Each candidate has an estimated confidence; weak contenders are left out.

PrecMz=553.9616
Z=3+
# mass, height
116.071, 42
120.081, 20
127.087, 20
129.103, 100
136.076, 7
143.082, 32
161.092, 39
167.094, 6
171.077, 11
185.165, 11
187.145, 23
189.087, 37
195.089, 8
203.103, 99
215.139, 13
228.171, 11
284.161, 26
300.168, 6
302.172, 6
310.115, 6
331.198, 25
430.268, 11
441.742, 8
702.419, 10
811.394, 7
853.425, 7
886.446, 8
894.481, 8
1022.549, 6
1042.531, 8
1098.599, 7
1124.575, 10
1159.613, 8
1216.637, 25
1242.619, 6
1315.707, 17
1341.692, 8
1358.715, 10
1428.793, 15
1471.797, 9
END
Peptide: not identified

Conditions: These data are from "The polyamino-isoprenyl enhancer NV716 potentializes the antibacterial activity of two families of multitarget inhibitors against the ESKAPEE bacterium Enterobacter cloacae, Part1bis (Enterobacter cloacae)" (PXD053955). Origin (species): Enterobacter cloacae. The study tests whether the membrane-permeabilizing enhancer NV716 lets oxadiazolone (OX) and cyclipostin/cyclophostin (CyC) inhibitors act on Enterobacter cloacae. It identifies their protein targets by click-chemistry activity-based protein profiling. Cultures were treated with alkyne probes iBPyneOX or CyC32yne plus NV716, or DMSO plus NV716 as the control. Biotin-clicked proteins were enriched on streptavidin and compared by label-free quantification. Sample details: strain: ATCC 23355; material: cell lysate; extract: streptavidin enrichment of click-labelled proteins. Proteins were subjected to digestion with trypsin. Run on Q Exactive Plus. Multiply charged fragments may be listed at their singly charged m/z, since the data were charge-deconvoluted.